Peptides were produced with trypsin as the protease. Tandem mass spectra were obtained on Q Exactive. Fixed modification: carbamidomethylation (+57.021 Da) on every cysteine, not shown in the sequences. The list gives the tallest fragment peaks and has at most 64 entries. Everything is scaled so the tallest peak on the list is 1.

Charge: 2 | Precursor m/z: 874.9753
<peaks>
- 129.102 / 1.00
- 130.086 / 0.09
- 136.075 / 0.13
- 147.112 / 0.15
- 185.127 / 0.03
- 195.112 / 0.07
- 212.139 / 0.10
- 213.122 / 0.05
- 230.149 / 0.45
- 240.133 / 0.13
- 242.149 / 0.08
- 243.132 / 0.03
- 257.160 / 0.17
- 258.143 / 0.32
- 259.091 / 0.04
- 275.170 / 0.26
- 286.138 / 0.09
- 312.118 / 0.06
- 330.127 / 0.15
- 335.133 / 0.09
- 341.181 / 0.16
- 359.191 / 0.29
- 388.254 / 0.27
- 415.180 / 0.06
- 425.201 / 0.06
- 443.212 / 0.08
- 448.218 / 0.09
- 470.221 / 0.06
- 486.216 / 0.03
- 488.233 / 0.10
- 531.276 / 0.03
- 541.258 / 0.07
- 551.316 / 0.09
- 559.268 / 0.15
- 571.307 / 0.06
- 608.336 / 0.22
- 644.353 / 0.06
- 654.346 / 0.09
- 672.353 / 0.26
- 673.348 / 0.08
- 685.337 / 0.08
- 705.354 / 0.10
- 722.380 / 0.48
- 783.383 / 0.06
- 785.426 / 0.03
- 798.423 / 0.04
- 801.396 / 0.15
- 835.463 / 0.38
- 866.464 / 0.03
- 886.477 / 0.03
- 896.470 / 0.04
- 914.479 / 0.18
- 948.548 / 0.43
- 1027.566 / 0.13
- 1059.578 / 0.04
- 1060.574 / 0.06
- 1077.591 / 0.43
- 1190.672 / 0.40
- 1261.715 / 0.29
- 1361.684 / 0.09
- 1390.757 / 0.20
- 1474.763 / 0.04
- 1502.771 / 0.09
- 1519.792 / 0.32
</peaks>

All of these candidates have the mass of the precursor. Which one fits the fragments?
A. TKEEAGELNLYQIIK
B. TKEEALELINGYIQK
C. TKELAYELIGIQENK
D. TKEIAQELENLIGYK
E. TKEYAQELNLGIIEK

(B)
Tally of matched b and y ions: 9 for A, 24 for B, 5 for C, 5 for D and 5 for E.

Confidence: high
Ion assignments:
147.112  y(1)
275.170  y(2)
388.254  y(3)
551.316  y(4)
608.336  y(5)
722.380  y(6)
835.463  y(7)
948.548  y(8)
1077.591  y(9)
1190.672  y(10)
1261.715  y(11)
1390.757  y(12)
1519.792  y(13)
230.149  b(2)
359.191  b(3)
488.233  b(4)
559.268  b(5)
672.353  b(6)
801.396  b(7)
914.479  b(8)
1027.566  b(9)
571.307  b(10)++
1361.684  b(12)
1474.763  b(13)
129.102  y(1)-H2O
130.086  y(1)-NH3
257.160  y(2)-H2O
258.143  y(2)-NH3
705.354  y(6)-NH3
1059.578  y(9)-H2O
1502.771  y(13)-NH3
212.139  b(2)-H2O
213.122  b(2)-NH3
341.181  b(3)-H2O
470.221  b(4)-H2O
541.258  b(5)-H2O
654.346  b(6)-H2O
783.383  b(7)-H2O
896.470  b(8)-H2O
531.276  a(5)
866.464  p-NH3++
185.127  AL internal
242.149  IQ internal
243.132  LE internal
259.091  EE internal
312.118  EEA-H2O internal
330.127  EEA internal
335.133  NGY internal
443.212  EEAL internal
448.218  INGY internal
136.075  immonium Y